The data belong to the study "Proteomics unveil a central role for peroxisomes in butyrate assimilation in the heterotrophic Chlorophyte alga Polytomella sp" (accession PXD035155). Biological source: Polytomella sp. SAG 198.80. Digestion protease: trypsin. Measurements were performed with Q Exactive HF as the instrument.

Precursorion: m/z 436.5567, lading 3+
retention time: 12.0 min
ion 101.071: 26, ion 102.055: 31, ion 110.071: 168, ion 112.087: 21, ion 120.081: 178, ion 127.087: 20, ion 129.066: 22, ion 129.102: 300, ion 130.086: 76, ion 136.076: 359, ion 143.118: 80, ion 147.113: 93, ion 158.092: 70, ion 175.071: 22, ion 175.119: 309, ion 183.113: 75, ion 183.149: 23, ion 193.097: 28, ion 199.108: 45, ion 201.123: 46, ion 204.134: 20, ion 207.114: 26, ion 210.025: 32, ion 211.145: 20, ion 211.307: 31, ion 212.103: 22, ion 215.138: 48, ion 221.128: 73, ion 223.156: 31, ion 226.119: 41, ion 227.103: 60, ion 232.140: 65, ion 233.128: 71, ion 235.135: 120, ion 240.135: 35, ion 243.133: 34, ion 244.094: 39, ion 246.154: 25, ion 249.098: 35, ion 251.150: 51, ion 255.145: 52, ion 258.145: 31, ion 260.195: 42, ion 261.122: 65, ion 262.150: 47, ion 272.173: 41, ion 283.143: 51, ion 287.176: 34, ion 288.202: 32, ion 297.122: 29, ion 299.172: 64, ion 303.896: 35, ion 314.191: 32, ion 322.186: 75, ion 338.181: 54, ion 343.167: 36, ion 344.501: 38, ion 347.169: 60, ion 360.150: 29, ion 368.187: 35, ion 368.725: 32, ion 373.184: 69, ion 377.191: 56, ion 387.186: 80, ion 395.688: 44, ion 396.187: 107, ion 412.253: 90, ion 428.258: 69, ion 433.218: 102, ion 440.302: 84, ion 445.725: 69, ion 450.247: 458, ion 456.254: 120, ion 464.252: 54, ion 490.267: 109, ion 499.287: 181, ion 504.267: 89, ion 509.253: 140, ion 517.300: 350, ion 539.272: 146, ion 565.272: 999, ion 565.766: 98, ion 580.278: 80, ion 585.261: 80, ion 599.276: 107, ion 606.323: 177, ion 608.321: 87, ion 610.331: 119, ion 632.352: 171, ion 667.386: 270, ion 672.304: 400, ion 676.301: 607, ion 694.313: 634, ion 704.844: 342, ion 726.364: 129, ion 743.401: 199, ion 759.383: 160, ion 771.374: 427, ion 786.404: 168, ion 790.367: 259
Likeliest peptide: KTLSSPEDQFR (confidence 0.99)
Modifications: none
Formula: C56H90N16O20
Calculated mass: 1306.6517 Da
Error: -2.6 ppm
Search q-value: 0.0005
Observed mass: 1306.648 Da
Ion assignments:
imm(Q)	101.071
imm(E)	102.055
imm(R-NH3)	112.087
imm(F)	120.081
y1-NH3	158.092
y1	175.119
y4(2+)	283.143
y2	322.186
y6-H2O(2+)	387.186
y6(2+)	396.187
b4-H2O	412.253
y3-NH3	433.218
y3	450.247
b5-H2O	499.287
b5	517.300
y4	565.272
y5-H2O	676.301
y5	694.313
b7-NH3	726.364
b7	743.401